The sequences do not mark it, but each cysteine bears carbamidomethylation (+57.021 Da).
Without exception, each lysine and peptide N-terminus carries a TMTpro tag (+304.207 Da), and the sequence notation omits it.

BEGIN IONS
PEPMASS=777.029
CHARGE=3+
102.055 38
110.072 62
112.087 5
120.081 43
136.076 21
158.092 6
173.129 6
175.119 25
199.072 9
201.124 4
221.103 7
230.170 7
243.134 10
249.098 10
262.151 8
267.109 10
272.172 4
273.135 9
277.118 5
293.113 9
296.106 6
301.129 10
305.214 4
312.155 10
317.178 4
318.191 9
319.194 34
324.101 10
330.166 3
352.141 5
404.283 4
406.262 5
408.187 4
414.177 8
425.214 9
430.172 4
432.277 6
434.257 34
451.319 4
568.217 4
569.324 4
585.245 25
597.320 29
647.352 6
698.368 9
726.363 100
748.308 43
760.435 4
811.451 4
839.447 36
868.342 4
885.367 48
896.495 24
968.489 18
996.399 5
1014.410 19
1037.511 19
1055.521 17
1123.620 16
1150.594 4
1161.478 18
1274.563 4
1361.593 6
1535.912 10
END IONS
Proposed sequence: EYELESLFEHYCYSR
Estimated confidence: 0.99
Mods: only the fixed ones
Elemental formula: C99[13C]7H150N22[15N]2O33S
Bonds covered: 14 of 14
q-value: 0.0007
From protein: Xaa-Pro dipeptidase (PEPD, P12955)
Organism: Homo sapiens
Neutral mass: 2328.065 Da
Identified fragments: 175.12 -> y(1), 262.15 -> y(2), 425.21 -> y(3), 585.25 -> y(4), 748.31 -> y(5), 885.37 -> y(6), 1014.41 -> y(7), 1161.48 -> y(8), 1274.56 -> y(9), 1361.59 -> y(10), 434.26 -> b(1), 597.32 -> b(2), 726.36 -> b(3), 839.45 -> b(4), 968.49 -> b(5), 1055.52 -> b(6), 158.09 -> y(1)-NH3, 408.19 -> y(3)-NH3, 568.22 -> y(4)-NH3, 868.34 -> y(6)-NH3, 996.40 -> y(7)-H2O, 1037.51 -> b(6)-H2O, 1150.59 -> b(7)-H2O, 406.26 -> a(1), 569.32 -> a(2), 698.37 -> a(3), 811.45 -> a(4), 173.13 -> int(SL-CO), 201.12 -> int(SL), 243.13 -> int(EL), 249.10 -> int(EH-H2O), 267.11 -> int(EH), 273.14 -> int(HY-CO), 277.12 -> int(FE), 293.11 -> int(YE), 296.11 -> int(YC-CO), 301.13 -> int(HY), 312.16 -> int(LES-H2O), 324.10 -> int(YC), 330.17 -> int(LES), 414.18 -> int(FEH), 430.17 -> int(EHY), 102.06 -> imm(E), 110.07 -> imm(H), 112.09 -> imm(R-NH3), 120.08 -> imm(F), 136.08 -> imm(Y), 305.21 -> whole tag

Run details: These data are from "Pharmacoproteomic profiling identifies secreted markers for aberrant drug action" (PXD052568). Taxon: Homo sapiens. Recorded for this sample: strain: HepaRG. Peptides were produced with trypsin as the protease.